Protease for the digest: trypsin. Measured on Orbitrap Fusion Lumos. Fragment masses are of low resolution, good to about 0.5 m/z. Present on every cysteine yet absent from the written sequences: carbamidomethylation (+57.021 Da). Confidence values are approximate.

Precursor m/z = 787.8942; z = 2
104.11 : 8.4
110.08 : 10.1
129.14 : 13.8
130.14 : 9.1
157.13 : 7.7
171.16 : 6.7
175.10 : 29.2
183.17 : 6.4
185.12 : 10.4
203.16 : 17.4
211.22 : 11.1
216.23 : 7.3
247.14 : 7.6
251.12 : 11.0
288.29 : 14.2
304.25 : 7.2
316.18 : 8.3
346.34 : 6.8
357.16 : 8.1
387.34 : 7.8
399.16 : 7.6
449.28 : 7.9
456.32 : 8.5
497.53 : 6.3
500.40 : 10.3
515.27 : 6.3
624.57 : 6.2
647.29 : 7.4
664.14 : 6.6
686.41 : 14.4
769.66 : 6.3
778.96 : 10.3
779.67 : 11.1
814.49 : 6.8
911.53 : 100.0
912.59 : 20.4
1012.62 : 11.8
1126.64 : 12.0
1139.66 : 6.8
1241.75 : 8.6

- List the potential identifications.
  TTMDNTPQGELVLR (0.99)

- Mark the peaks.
  m/z 288.29: y2 +LR
m/z 387.34: y3 +V
m/z 500.40: y4 +L
m/z 686.41: y6 +GE
m/z 814.49: y7 +Q
m/z 911.53: y8 +P
m/z 456.32: y8(2+)
m/z 1012.62: y9 +T
m/z 1126.64: y10 +N
m/z 1241.75: y11 +D
m/z 203.16: b2 +TT
m/z 449.28: b4 +MD
m/z 157.13: y1-H2O
m/z 185.12: b2-H2O
m/z 316.18: b3-H2O
m/z 647.29: b6-NH3
m/z 175.10: y1 or a2
m/z 778.96: precursor-H2O(2+)
m/z 104.11: imm(M)
m/z 912.59: y8 isotope

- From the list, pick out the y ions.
  y2, y3, y4, y6, y7, y8, y9, y10 and y11.

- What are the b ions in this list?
  b2 and b4.